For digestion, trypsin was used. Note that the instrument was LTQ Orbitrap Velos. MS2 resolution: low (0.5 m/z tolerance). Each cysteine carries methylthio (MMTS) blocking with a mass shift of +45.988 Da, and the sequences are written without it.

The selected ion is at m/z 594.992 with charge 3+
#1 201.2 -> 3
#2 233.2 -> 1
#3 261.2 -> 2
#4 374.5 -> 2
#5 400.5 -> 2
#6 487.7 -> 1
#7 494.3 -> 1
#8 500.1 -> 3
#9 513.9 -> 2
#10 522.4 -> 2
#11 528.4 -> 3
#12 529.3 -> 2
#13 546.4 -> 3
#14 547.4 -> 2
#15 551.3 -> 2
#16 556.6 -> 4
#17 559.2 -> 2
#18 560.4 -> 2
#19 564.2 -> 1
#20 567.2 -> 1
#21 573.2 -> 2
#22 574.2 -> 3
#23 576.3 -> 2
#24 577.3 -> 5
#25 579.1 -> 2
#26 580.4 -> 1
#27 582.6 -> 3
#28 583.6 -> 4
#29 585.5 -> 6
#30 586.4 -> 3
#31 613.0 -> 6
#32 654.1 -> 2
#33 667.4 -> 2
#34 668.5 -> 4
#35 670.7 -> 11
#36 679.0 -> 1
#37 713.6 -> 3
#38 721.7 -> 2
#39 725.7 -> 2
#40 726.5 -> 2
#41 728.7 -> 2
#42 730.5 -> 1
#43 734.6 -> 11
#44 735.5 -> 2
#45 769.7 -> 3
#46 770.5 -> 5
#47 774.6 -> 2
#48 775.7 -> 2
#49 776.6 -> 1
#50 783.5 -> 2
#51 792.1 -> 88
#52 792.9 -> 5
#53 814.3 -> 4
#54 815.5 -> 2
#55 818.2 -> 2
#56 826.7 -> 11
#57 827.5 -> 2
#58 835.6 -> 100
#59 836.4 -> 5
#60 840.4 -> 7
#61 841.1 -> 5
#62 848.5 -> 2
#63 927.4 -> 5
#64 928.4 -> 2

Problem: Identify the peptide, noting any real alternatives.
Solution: ISDQDLLGDILAERPK
How sure: confident
Alternatives: n/a

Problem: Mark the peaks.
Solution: 713.6 = y6+; 826.7 = y7+; 500.1 = y9++; 556.6 = y10++; 613.0 = y11++; 670.7 = y12++; 734.6 = y13++; 792.1 = y14++; 835.6 = y15++; 201.2 = b2+; 559.2 = b5+; 770.5 = b14++; 827.5 = y7+ M+1

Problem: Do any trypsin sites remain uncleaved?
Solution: None were missed.